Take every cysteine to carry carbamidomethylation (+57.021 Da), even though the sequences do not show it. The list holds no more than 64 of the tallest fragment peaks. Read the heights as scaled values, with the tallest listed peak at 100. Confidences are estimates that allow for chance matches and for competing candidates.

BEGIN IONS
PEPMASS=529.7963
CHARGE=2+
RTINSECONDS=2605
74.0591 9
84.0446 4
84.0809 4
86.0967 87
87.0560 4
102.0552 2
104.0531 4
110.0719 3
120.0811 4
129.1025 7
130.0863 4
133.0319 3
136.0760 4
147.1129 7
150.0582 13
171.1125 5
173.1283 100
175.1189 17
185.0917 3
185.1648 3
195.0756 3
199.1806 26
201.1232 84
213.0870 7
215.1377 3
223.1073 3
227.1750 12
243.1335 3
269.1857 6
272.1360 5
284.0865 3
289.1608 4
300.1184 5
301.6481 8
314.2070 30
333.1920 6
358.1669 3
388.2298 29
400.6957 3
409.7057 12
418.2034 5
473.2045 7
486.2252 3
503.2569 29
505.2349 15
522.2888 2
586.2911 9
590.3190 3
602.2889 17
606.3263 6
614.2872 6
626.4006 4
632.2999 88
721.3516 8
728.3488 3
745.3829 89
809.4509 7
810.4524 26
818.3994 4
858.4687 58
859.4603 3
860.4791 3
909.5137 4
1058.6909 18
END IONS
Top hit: SLLLEDVNR (99%)
Chemical formula: C45H79N13O16 | Theoretical neutral mass: 1057.5768 Da | Precursor mass error: +1.2 ppm | Matched intensity: 71% | Bond coverage: 7 of 8 | Source protein: F-box protein (SMACR_08440, A0A8S8ZHA0) | Order not shown by the fragments: S1-L2
Identified fragments:
mz,ion
84.0446,E-H2O immonium
86.0967,L/I immonium
87.0560,N immonium
102.0552,E immonium
173.1283,a2
175.1189,y1
199.1806,int(LL-CO)
201.1232,b2
215.1377,int(LE-CO)
227.1750,int(LL)
243.1335,int(LE)
272.1360,y2-NH3
289.1608,y2
314.2070,b3
388.2298,y3
486.2252,y4-NH3
503.2569,y4
614.2872,y5-H2O
632.2999,y5
745.3829,y6
858.4687,y7

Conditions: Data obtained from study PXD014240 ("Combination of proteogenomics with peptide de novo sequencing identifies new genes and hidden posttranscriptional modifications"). The sample is from Sordaria macrospora. Recorded for this sample: strain: R19027 (wild type); genotype: wild type; genome: PRJNA391581; material: mycelium; time: 7 days; medium: BMM liquid medium; method: trypsin digestion, pH 8. Digestion of the proteins employed trypsin.